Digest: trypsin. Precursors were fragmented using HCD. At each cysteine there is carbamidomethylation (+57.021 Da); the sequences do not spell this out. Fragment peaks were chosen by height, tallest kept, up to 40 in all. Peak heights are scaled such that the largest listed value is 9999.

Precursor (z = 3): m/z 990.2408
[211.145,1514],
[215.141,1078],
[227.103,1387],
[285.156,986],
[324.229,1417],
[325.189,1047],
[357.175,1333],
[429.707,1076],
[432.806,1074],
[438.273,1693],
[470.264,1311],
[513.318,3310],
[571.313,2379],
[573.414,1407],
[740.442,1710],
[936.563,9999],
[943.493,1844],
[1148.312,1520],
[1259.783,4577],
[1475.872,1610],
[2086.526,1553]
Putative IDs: {"TLDQIIMQPLINISEPLLPVQVPLAGR": "90%"}
Modifications: none
Calculated monoisotopic mass: 2967.6831 Da
Error: +5.9 ppm
Backbone bonds with an ion: 8 of 26
Stretches of unproven order: T1-L2, D3-I5, I6-Q8, P9-I13, S14-E15, P16-L18, P19-V20, Q21-V22, P23-R27
Fragment matches:
[211.145,1514] = internal PL,
[215.141,1078] = b2,
[227.103,1387] = internal EP,
[285.156,986] = none,
[324.229,1417] = internal PLI,
[325.189,1047] = internal PVQ,
[357.175,1333] = none,
[429.707,1076] = none,
[432.806,1074] = none,
[438.273,1693] = internal PLIN,
[470.264,1311] = internal LDQI,
[513.318,3310] = y5,
[571.313,2379] = b5,
[573.414,1407] = none,
[740.442,1710] = y7,
[936.563,9999] = y9,
[943.493,1844] = b8,
[1148.312,1520] = none,
[1259.783,4577] = y12,
[1475.872,1610] = y14,
[2086.526,1553] = none